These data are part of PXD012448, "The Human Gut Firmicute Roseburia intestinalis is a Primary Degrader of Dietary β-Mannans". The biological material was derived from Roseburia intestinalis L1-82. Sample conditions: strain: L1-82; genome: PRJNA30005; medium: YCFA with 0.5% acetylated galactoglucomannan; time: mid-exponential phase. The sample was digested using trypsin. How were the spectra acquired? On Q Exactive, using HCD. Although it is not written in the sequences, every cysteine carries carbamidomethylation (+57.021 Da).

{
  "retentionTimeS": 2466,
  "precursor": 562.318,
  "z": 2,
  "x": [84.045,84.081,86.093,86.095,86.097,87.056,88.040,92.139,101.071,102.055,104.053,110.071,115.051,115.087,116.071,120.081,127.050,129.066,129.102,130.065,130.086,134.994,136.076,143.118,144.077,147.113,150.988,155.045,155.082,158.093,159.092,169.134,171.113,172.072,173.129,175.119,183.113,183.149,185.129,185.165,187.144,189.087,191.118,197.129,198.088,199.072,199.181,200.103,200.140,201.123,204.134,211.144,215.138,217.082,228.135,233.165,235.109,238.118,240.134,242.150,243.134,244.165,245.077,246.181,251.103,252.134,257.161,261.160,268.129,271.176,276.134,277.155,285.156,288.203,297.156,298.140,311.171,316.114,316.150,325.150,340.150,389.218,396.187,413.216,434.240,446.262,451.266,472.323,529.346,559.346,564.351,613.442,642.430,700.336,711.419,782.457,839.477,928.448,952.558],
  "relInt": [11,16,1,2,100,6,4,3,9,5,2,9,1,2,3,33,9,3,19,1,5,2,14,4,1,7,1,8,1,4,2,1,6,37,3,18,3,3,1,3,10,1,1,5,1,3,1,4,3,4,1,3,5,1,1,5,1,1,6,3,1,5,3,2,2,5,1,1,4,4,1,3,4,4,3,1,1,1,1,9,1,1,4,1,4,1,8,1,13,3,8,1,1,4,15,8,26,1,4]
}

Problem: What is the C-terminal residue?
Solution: That is arginine (R).

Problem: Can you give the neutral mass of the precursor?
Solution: A neutral mass of 1122.621 Da follows from (m/z − 1.00728) × 2.

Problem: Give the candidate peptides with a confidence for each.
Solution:
  GNLGAFIYLR [0.99]

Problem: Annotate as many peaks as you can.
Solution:
* 86.097 = imm. L/I
* 87.056 = imm. N
* 101.071 = int GA-CO
* 120.081 = imm. F
* 129.066 = int GA
* 136.076 = imm. Y
* 143.118 = int LG-CO
* 144.077 = a(2)
* 155.045 = b(2)-NH3
* 158.093 = y(1)-NH3
* 171.113 = int LG
* 172.072 = b(2)
* 175.119 = y(1)
* 200.140 = int NL-CO
* 228.135 = int NL
* 233.165 = int FI-CO
* 242.150 = int LGA
* 257.161 = a(3)
* 261.160 = int FI
* 268.129 = b(3)-NH3
* 271.176 = y(2)-NH3
* 276.134 = int GAF
* 277.155 = int IY
* 285.156 = b(3)
* 288.203 = y(2)
* 325.150 = b(4)-NH3
* 389.218 = int LGAF
* 396.187 = b(5)-NH3
* 413.216 = b(5)
* 434.240 = y(3)-NH3
* 451.266 = y(3)
* 564.351 = y(4)
* 711.419 = y(5)
* 782.457 = y(6)
* 839.477 = y(7)
* 952.558 = y(8)

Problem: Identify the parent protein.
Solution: Purine nucleoside phosphorylase (yfiH, C7GGF5), residues 276 to 285.

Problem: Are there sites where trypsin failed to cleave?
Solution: The peptide contains none.